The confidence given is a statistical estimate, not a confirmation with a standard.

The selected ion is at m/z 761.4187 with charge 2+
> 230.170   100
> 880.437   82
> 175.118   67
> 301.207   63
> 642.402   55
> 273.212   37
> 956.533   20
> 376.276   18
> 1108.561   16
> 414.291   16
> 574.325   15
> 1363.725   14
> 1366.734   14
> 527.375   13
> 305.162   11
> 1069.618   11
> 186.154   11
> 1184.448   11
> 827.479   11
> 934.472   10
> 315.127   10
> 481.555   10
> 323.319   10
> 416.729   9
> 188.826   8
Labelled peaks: 175.118: y(1); 230.170: intact tag; 273.212: a(1); 301.207: b(1); 305.162: y(2)-NH3; 315.127: int. GQE; 414.291: b(2); 527.375: b(3); 642.402: b(4); 827.479: b(6); 880.437: y(7); 956.533: b(7); 1069.618: b(8); 1108.561: y(9)
Match: [TMT6plex]-ALLDGQELMFR
Estimated confidence: secure, 99%
Mods: a TMT 6/10/11-plex tag on the N-terminus
Formula: C65[13C]4H113N16[15N]O19S
Calculated mass: 1520.8224 Da
Share of listed intensity explained: 80%
Bonds covered: 8 of 10
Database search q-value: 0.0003
From protein: Inhibitor of nuclear factor kappa-B kinase subunit epsilon (IKBKE, Q14164)
Residues: 431-441
Protein's organism: Homo sapiens
Residues the ladder does not order: G5-Q6, M9-F10

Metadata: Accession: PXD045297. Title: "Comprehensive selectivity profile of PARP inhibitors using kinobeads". Biological source: Homo sapiens. The sample: material: lysate mix of HEK293, K-562, HepG2 cells and placenta; method: kinobeads pull-down, TMT labelled. Protein cleavage by trypsin.